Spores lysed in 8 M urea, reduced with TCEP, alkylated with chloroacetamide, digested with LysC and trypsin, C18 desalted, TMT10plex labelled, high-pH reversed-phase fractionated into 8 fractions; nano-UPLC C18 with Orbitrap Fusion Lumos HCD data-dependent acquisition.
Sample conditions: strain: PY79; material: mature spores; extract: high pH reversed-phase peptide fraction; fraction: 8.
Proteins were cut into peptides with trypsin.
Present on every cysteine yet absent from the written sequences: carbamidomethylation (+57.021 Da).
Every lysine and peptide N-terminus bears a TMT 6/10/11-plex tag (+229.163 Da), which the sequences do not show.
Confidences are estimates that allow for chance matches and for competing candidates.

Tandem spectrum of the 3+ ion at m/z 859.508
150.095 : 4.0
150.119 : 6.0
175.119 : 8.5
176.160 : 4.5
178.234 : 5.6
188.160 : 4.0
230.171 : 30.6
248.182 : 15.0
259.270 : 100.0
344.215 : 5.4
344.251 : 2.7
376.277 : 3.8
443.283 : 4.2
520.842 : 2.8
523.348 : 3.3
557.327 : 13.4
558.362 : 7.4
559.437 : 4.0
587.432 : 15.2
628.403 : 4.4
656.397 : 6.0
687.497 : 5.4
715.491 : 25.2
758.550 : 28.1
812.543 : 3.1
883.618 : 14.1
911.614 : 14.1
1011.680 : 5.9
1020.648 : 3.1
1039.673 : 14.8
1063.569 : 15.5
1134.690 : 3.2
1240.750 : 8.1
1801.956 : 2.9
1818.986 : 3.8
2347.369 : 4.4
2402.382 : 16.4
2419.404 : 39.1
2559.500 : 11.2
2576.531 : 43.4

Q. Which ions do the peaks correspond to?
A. y1 +R = 175.119, y4 +ILK = 758.550, y6 +FD = 1020.648, y7 +N = 1134.690, b1 +K = 587.432, b2 +Q = 715.491, b3 +P = 812.543, b4 +V = 911.614, b5 +Q = 1039.673, b7 +SN = 1240.750, b12 = 1818.986, b12-NH3 = 1801.956, a1 = 559.437, a2 = 687.497, a4 = 883.618, a5 = 1011.680, prec = 2576.531, intact tag = 230.171

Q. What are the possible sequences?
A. {"KQPVQSNTTNFDILKR": "99%"}

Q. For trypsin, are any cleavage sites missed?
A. 2 (after K1 and K15).

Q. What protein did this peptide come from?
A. Cell cycle protein GpsB (gpsB, P0CI74), residues 68 to 83.

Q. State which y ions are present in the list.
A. y1, y4, y6 and y7.